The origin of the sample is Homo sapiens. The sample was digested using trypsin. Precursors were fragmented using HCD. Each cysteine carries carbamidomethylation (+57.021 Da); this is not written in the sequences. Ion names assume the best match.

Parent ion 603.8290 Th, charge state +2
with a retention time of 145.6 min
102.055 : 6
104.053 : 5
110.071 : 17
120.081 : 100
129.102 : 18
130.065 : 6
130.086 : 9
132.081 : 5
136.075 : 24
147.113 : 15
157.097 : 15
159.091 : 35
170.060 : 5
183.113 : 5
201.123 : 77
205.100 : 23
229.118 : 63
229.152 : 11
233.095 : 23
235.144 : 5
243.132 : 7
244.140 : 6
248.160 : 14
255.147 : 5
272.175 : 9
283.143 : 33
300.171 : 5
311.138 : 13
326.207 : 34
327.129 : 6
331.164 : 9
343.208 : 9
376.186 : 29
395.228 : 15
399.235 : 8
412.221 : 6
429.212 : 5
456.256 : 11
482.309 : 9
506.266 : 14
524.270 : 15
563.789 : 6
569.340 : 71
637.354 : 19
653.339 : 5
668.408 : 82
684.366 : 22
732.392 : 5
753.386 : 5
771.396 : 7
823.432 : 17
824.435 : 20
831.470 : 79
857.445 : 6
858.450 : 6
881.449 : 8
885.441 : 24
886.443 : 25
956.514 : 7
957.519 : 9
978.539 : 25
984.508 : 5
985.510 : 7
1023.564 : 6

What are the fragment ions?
{"229.152": "y2+", "326.207": "y3+", "482.309": "y4+", "569.340": "y5+", "668.408": "y6+", "831.470": "y7+", "978.539": "y8+", "229.118": "b2+", "376.186": "b3+", "881.449": "b7+", "201.123": "a2+", "244.140": "int(SR)", "283.143": "int(FY-CO)", "311.138": "int(FY)", "343.208": "int(VSR)", "120.081": "imm F", "136.075": "imm Y"}

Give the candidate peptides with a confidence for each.
DLFYVSRPPL (prob. 0.99)

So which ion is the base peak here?
mz=120.081; ion=imm F; description=the immonium ion of phenylalanine

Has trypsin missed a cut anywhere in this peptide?
None were missed.